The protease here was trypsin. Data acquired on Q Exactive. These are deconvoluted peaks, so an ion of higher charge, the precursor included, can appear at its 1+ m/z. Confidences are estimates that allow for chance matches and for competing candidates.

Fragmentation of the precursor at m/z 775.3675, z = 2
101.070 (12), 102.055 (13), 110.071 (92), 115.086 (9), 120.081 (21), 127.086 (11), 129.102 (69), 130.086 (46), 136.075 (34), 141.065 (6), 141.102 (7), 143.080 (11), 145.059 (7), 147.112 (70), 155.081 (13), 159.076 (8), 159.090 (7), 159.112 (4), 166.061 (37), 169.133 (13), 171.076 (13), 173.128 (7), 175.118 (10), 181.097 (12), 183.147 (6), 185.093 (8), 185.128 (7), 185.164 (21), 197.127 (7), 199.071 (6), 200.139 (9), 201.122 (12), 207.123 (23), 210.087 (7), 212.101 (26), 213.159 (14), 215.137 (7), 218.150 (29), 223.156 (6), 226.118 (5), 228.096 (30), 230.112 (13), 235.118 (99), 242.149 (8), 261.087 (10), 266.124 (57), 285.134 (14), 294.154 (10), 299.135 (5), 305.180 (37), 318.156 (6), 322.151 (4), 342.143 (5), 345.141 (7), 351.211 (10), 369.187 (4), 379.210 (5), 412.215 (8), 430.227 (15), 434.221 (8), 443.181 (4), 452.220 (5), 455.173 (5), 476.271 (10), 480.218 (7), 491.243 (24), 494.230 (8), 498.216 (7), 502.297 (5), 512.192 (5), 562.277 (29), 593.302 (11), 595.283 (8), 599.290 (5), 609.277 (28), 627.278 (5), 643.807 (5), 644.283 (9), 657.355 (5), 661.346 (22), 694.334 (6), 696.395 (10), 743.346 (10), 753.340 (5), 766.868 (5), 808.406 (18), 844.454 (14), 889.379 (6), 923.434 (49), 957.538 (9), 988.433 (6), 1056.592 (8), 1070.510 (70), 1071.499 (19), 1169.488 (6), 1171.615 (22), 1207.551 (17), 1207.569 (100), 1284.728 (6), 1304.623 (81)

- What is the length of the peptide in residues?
  Length: 15 residues.

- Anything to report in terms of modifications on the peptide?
  None.

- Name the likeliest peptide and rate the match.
  1) GSTPHFDFVAGESAK 99%

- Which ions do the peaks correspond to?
  147.112 (y1) | 218.150 (y2) | 305.180 (y3) | 434.221 (y4) | 491.243 (y5) | 562.277 (y6) | 661.346 (y7) | 808.406 (y8) | 923.434 (y9) | 1070.510 (y10) | 1207.569 (y11) | 1304.623 (y12) | 145.059 (b2) | 480.218 (b5) | 627.278 (b6) | 889.379 (b8) | 988.433 (b9) | 129.102 (y1-18) | 130.086 (y1-17) | 200.139 (y2-18) | 201.122 (y2-17) | 595.283 (y11-18^2) | 643.807 (y12-18^2) | 694.334 (y13-18^2) | 228.096 (b3-18) | 609.277 (b6-18) | 452.220 (a5) | 599.290 (a6) | 141.065 (int. SA-18) | 159.076 (int. SA) | 207.123 (int. PH-28) | 235.118 (int. PH) | 285.134 (int. HF) | 345.141 (int. AGES) | 644.283 (int. PHFDF) | 743.346 (int. PHFDFV) | 102.055 (Imm-E) | 110.071 (Imm-H) | 120.081 (Imm-F)

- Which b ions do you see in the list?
  b2, b5, b6, b8 and b9.

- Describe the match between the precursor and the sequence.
  Theoretical m/z 775.3677; mass error -0.3 ppm.

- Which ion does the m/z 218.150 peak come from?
  You are looking at y2 at m/z 218.150, which corresponds to the last 2 residues (AK), charge 1+.

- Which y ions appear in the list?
  y1, y2, y3, y4, y5, y6, y7, y8, y9, y10, y11 and y12.